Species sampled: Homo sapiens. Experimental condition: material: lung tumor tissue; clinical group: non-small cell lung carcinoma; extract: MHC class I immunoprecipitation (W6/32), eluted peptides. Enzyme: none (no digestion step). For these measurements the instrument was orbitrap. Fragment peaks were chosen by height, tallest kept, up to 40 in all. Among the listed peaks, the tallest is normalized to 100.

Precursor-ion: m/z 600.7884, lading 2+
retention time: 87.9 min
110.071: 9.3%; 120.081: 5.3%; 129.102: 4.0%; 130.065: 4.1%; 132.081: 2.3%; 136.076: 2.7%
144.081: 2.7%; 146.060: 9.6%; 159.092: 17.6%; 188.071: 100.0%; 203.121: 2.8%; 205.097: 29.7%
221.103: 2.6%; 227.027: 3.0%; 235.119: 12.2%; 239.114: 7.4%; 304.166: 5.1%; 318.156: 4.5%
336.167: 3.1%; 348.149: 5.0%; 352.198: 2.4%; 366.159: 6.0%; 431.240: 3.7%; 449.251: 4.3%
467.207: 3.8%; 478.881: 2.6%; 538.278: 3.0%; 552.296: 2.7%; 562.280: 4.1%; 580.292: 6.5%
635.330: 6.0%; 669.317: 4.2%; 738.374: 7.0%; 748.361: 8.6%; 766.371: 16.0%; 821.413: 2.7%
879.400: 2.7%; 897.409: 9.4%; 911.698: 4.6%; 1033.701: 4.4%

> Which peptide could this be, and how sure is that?
- MPHTLWMVW: 0.99

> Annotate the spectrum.
- 110.07: H immonium
- 159.09: W immonium
- 205.10: y1
- 304.17: y2
- 318.16: internal PHT-H2O
- 336.17: internal PHT
- 348.15: b3-H2O
- 352.20: internal HTL
- 366.16: b3
- 449.25: internal PHTL
- 467.21: b4
- 538.28: internal HTLW
- 552.30: a5
- 562.28: b5-H2O
- 580.29: b5
- 635.33: internal PHTLW
- 738.37: a6
- 748.36: b6-H2O
- 766.37: b6
- 879.40: b7-H2O
- 897.41: b7

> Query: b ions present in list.
b3, b4, b5, b6 and b7.

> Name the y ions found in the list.
y1 and y2.